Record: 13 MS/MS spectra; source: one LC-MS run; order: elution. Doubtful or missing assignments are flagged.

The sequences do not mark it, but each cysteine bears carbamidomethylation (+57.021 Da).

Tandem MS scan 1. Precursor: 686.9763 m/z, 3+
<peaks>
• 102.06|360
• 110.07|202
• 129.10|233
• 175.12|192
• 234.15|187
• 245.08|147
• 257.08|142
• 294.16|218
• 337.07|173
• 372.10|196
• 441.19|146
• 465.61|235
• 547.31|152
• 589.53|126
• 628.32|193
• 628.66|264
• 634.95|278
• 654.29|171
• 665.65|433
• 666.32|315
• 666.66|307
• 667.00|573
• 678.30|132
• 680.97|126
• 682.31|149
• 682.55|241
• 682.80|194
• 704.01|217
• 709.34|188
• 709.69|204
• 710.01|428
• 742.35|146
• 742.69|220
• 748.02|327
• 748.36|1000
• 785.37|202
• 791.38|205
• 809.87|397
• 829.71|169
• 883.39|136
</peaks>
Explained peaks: 234.15 y2 +SK, 809.87 y14++, 883.39 y15++ +M(+15.99), 634.95 y16+++ +H, 294.16 b3 +VGH, 441.19 b4 +M(+15.99), 129.10 a2, 665.65 precursor-CH4SO+++, 680.97 precursor-H2O+++, 102.06 Imm-E, 110.07 Imm-H
Rank 1: VGHM(+15.99)PSTKEEGHDFQESK
Probability correct: 0.60

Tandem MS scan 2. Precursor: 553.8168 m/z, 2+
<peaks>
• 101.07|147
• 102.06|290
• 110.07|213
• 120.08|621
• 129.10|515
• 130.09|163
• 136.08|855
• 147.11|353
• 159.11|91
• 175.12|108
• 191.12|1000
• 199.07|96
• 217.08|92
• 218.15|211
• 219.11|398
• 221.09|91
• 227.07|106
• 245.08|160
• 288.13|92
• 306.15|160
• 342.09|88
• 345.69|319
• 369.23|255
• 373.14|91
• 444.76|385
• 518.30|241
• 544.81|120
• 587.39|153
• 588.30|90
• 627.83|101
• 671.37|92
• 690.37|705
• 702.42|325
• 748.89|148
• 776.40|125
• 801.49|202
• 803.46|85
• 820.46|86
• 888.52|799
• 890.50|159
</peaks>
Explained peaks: 147.11 y1 +K, 218.15 y2 +A, 587.39 y5 +KQI, 702.42 y6 +D, 801.49 y7 +V, 888.52 y8 +S, 444.76 y8++, 518.30 y9++ +F, 219.11 b2 +AF, 306.15 b3 +S, 776.40 b7, 129.10 y1-H2O, 130.09 y1-NH3, 288.13 b3-H2O, 191.12 a2, 544.81 precursor-H2O++, 101.07 Imm-Q, 120.08 Imm-F
Rank 1: AFSVDKQIAK
Probability correct: 0.99

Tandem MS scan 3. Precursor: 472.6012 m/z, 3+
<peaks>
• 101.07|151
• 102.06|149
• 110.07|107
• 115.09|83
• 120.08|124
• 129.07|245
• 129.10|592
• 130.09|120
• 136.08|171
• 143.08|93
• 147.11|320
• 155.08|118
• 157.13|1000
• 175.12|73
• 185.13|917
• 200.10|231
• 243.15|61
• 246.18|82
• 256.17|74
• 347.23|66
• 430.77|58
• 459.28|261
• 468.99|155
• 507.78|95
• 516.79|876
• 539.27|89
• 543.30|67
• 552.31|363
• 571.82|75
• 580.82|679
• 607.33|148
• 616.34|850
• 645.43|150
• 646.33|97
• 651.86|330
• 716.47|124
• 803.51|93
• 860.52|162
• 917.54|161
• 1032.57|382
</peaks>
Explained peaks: 147.11 y1 +K, 246.18 y2 +V, 347.23 y3 +T, 645.43 y6 +GKL, 716.47 y7 +A, 803.51 y8 +S, 860.52 y9 +G, 430.77 y9++, 917.54 y10 +G, 459.28 y10++, 1032.57 y11 +N(+0.98), 516.79 y11++, 552.31 y12++ +A, 580.82 y13++ +G, 616.34 y14++ +A, 651.86 y15++ +A, 185.13 b2 +LA, 256.17 b3 +A, 129.10 y1-H2O, 130.09 y1-NH3, 507.78 y11-H2O++, 543.30 y12-H2O++, 571.82 y13-H2O++, 607.33 y14-H2O++, 157.13 a2, 101.07 int. AG-CO, 115.09 int. AA-CO, 129.07 int. AG, 143.08 int. AA, 200.10 int. AAG
Rank 1: LAAGAN(+0.98)GGSAGKLTVK
Probability correct: 0.99

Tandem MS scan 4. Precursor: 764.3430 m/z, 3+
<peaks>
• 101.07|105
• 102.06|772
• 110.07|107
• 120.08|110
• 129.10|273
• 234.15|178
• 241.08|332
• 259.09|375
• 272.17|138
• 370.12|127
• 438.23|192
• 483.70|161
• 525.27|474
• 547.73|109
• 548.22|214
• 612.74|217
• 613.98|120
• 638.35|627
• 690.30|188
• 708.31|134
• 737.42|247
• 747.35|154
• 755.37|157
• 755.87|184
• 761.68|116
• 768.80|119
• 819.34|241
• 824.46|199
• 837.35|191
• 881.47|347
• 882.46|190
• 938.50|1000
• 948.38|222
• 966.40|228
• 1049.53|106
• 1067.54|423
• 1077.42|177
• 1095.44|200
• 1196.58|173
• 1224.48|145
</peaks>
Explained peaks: 234.15 y2 +SK, 438.23 y4 +GF, 525.27 y5 +S, 638.35 y6 +L, 737.42 y7 +V, 824.46 y8 +S, 881.47 y9 +G, 938.50 y10 +G, 1067.54 y11 +E, 1196.58 y12 +E, 708.31 b6, 837.35 b7 +E, 966.40 b8 +E, 483.70 b8++, 1095.44 b9 +E, 548.22 b9++, 1224.48 b10 +E, 612.74 b10++, 129.10 y1-H2O, 1049.53 y11-H2O, 690.30 b6-H2O, 819.34 b7-H2O, 948.38 b8-H2O, 768.80 b14-H2O++, 102.06 a1, 241.08 int. EE-H2O, 259.09 int. EE, 101.07 Imm-Q, 110.07 Imm-H, 120.08 Imm-F
Rank 1: Q(+0.98)GQHQQEEEEEGGSVLSGFSK
Probability correct: 0.70
Other contenders: QGQHQQ(+0.98)EEEEEGGSVLSGFSK (0.10); QGQHQ(+0.98)QEEEEEGGSVLSGFSK (0.10); QGQ(+0.98)HQQEEEEEGGSVLSGFSK (0.05)
These differ only in where the modification sits.

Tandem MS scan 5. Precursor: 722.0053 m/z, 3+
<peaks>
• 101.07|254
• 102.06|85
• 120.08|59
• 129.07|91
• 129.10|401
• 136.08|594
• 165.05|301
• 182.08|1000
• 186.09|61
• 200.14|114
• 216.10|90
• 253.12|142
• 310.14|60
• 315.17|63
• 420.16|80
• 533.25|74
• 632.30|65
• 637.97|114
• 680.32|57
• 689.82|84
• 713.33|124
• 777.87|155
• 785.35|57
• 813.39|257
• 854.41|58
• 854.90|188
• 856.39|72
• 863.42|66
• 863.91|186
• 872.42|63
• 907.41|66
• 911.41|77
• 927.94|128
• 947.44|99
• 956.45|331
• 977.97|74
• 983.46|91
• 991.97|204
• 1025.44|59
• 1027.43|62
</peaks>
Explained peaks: 182.08 y1 +Y, 253.12 y2 +A, 310.14 y3 +G, 200.14 b2 +AK, 315.17 b3 +D, 785.35 b7, 856.39 b8 +A, 777.87 b14++, 813.39 b15++ +A, 863.91 b16++ +T, 927.94 b17++ +Q, 956.45 b18++ +G, 991.97 b19++ +A, 854.90 b16-H2O++, 947.44 b18-H2O++, 983.46 b19-NH3++, 129.07 int. GA, 186.09 int. QG, 101.07 Imm-Q, 102.06 Imm-E, 136.08 Imm-Y
Rank 1: AKDYGSYAQGRIN(+0.98)EATQGAY
Probability correct: 0.70
Other contenders: AKDYGSYAQ(+0.98)GRINEATQGAY (0.25)
These differ only in where the modification sits.

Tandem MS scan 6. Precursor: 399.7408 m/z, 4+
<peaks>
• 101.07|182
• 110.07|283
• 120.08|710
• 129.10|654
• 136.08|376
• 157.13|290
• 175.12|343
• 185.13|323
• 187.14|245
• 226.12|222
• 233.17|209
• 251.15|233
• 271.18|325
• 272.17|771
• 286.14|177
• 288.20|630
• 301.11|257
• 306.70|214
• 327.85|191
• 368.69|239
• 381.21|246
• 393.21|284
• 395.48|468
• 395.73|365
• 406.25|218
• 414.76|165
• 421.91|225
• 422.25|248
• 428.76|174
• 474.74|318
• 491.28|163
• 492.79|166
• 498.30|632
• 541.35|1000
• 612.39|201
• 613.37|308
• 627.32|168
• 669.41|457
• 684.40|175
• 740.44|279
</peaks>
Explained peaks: 175.12 y1 +R, 288.20 y2 +L, 541.35 y5 +AS(-18.01)L, 271.18 y5++, 612.39 y6 +A, 306.70 y6++, 669.41 y7 +G, 740.44 y8 +A, 613.37 y12++, 428.76 b7++, 492.79 b9++ +AG, 226.12 b2-NH3, 395.48 precursor-NH3++++, 157.13 int. LA-CO, 185.13 int. LA, 101.07 Imm-Q, 120.08 Imm-F, 395.73 precursor-NH3++++ M+1
Rank 1: KNKPQFLAGAAS(-18.01)LLR
Probability correct: 0.85

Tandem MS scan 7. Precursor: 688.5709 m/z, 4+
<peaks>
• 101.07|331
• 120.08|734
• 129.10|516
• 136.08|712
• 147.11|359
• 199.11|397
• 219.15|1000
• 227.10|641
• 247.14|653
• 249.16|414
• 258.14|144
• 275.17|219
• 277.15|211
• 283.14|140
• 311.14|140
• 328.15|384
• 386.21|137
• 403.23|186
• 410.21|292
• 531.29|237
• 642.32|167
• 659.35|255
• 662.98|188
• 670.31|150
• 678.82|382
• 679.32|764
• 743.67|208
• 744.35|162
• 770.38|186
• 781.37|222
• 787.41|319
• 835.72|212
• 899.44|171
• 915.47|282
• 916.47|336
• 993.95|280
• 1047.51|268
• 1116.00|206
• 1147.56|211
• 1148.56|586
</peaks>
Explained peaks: 147.11 y1 +K, 275.17 y2 +Q, 403.23 y3 +Q, 531.29 y4 +Q, 659.35 y5 +Q, 787.41 y6 +Q, 915.47 y7 +Q, 1147.56 y9 +TM, 993.95 y16++, 662.98 y16+++, 743.67 y19+++ +AGN, 781.37 y20+++ +L, 835.72 y21+++ +Y, 247.14 b2 +VF, 410.21 b3 +Y, 129.10 y1-H2O, 258.14 y2-NH3, 386.21 y3-NH3, 642.32 y5-NH3, 770.38 y6-NH3, 219.15 a2, 249.16 int. YL-CO, 277.15 int. YL, 283.14 int. FY-CO, 311.14 int. FY, 101.07 Imm-Q, 120.08 Imm-F, 136.08 Imm-Y
Rank 1: VFYLAGNPDIEHPETMQQQQQQK plus a sodium ion in place of a proton (+21.982 Da), site not determined
Probability correct: 0.90

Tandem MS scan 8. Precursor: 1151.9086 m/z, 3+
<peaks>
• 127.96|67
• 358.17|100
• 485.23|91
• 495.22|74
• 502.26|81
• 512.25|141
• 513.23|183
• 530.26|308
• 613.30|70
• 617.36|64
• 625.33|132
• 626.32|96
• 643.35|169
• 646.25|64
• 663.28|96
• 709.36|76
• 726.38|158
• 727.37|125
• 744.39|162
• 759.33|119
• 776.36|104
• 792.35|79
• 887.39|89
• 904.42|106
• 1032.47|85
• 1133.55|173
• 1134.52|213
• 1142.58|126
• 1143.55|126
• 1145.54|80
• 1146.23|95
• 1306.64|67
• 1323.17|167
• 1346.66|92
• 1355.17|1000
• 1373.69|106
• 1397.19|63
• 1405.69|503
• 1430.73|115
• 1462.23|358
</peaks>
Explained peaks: 617.36 y5, 1306.64 y25++, 1355.17 y26++ +P, 1405.69 y27++ +T, 1462.23 y28++ +I, 530.26 b6, 643.35 b7 +I, 744.39 b8 +T, 1323.17 y26-CH4SO++, 1346.66 y26-NH3++, 1373.69 y27-CH4SO++, 1397.19 y27-NH3++, 512.25 b6-H2O, 513.23 b6-NH3, 625.33 b7-H2O, 626.32 b7-NH3, 726.38 b8-H2O, 727.37 b8-NH3, 502.26 a6, 358.17 int. GSNV
Rank 1: ATGSNVITPGGLAAM(+15.99)AQSAAAYNADCKLDQDKVK selected as M+1
Probability correct: 0.50
Other contenders: ATGSNVITP(+15.99)GGLAAMAQSAAAYNADCKLDQDKVK selected as M+1 (0.10)
These differ only in where the modification sits.

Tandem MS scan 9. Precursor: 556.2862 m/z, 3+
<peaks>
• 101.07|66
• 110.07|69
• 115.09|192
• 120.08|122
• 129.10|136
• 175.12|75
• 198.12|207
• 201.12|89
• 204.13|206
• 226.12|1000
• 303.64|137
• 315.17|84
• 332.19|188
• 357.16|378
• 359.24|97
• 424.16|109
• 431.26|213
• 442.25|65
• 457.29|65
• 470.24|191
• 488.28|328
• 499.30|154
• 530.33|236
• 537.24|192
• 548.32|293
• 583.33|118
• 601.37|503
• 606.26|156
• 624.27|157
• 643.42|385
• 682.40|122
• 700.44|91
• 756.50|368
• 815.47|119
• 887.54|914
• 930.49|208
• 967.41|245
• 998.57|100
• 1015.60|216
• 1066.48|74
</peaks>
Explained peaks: 175.12 y1 +R, 359.24 y3 +IA, 488.28 y4 +E, 601.37 y5 +I, 700.44 y6 +V, 815.47 y7 +D, 930.49 y8 +D, 424.16 b4, 537.24 b5 +I, 624.27 b6 +S, 967.41 b9 +LDD, 1066.48 b10 +V, 606.26 b6-H2O, 303.64 b6-H2O++, 315.17 int. NIS, 110.07 Imm-H
Rank 1: HN(+0.98)GNISLDDVIEIAR
Probability correct: 0.85
Other contenders: HNGN(+0.98)ISLDDVIEIAR (0.10)
These differ only in where the modification sits.

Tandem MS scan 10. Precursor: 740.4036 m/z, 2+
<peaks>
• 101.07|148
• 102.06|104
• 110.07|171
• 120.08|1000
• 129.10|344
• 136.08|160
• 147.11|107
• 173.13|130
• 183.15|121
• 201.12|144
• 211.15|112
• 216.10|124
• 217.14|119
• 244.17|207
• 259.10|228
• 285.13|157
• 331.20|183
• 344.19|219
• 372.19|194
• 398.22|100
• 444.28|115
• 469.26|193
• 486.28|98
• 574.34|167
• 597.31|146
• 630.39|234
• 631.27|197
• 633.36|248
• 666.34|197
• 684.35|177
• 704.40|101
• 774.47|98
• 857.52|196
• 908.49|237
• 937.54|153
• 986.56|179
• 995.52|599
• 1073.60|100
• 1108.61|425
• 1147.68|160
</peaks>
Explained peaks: 147.11 y1 +K, 633.36 y5, 704.40 y6 +A, 908.49 y8 +GF, 995.52 y9 +S, 1108.61 y10 +L, 259.10 b3 +GSN, 372.19 b4 +I, 129.10 y1-H2O, 344.19 a4, 102.06 Imm-E, 120.08 Imm-F
Rank 1: GSNILSGFAPEFLK
Probability correct: 0.90

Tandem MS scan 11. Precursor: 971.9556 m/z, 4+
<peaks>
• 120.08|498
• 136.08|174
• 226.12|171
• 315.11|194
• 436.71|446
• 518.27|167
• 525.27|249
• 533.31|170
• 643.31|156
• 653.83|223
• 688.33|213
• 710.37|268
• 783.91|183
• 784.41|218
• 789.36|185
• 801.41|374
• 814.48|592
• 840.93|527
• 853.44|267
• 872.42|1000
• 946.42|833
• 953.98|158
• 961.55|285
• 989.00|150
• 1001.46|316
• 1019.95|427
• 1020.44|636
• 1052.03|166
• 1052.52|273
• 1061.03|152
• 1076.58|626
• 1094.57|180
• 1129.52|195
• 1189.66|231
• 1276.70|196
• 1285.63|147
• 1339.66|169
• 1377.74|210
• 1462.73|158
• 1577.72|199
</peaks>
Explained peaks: 518.27 y4, 872.42 y7 +PQE, 436.71 y7++, 1001.46 y8 +E, 1129.52 y9 +Q, 1577.72 y13, 789.36 y13++, 946.42 y16++ +PGC, 1019.95 y17++ +F, 525.27 b5, 688.33 b6 +Y, 801.41 b7 +I, 1285.63 b12, 226.12 int. PQ, 315.11 int. PGC, 120.08 Imm-F, 136.08 Imm-Y
Rank 1: GPQEIYIQQGNGIFGMIFPGCPSTYQEPQESQQR
Probability correct: 0.90

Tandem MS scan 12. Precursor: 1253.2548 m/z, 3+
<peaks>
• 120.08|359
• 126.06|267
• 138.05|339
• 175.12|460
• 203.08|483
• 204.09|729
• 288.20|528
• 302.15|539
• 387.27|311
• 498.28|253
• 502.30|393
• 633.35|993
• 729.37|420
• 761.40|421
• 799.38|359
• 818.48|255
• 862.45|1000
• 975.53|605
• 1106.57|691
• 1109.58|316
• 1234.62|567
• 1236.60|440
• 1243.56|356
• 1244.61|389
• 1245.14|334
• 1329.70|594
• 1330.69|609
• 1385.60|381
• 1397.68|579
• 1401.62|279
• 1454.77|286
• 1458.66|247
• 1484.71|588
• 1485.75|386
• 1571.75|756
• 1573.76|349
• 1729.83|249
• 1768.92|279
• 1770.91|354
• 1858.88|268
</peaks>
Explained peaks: 175.12 y1 +R, 288.20 y2 +L, 387.27 y3 +V, 502.30 y4 +D, 633.35 y5 +M, 761.40 y6 +Q, 862.45 y7 +T, 975.53 y8 +L, 1106.57 y9 +M, 1234.62 y10 +Q, 1397.68 y11 +Y, 1484.71 y12 +S, 1571.75 y13 +S, 1729.83 y15 +SA, 1858.88 y16 +E, 203.08 b2 +AM, 302.15 b3 +V, 498.28 b5 +PV, 1243.56 b12, 1401.62 b14 +SA
Rank 1: AMVPVDGQAENMSAGVELVESASSYQMLTQMDVLR selected as M+1
Probability correct: 0.70
Other contenders: AMVPVDGQ(+0.98)AENMSAGVELVESASSYQMLTQMDVLR (0.20); AMVPVDGQAEN(+0.98)MSAGVELVESASSYQMLTQMDVLR (0.10)
The 1 Da shift has two readings: isotope or deamidation.

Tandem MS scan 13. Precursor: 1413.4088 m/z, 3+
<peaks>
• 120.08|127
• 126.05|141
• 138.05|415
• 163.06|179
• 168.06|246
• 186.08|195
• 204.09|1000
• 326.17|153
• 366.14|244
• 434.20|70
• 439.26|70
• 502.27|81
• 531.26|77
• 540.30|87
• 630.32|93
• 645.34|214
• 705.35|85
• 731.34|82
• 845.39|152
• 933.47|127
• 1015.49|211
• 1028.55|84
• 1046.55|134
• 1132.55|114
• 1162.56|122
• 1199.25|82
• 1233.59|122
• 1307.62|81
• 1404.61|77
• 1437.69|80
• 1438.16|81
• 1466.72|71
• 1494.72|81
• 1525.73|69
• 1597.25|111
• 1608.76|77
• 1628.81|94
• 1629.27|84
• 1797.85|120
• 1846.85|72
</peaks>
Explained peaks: 531.26 y4, 731.34 y6 +AE, 845.39 y7 +N, 1015.49 y9 +GI, 1608.76 y14, 1132.55 b10, 120.08 Imm-F
Rank 1: AELSEQDIFVIPAGYPVVVNATSNLN(+0.98)FFAIGINAENNQR selected as M+2
Probability correct: 0.45
Other contenders: AELSEQDIFVIPAGYPVVVNATSNLNFFAIGINAENNQR selected as M+3 (0.10)
The 1 Da shift has two readings: isotope or deamidation.

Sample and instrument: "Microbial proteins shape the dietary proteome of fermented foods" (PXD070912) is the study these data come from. Sample details: material: tempeh; extract: SDS lysate, S-Trap tryptic peptides. The peptides result from digestion with trypsin. Acquired on Orbitrap Exploris 480 with HCD.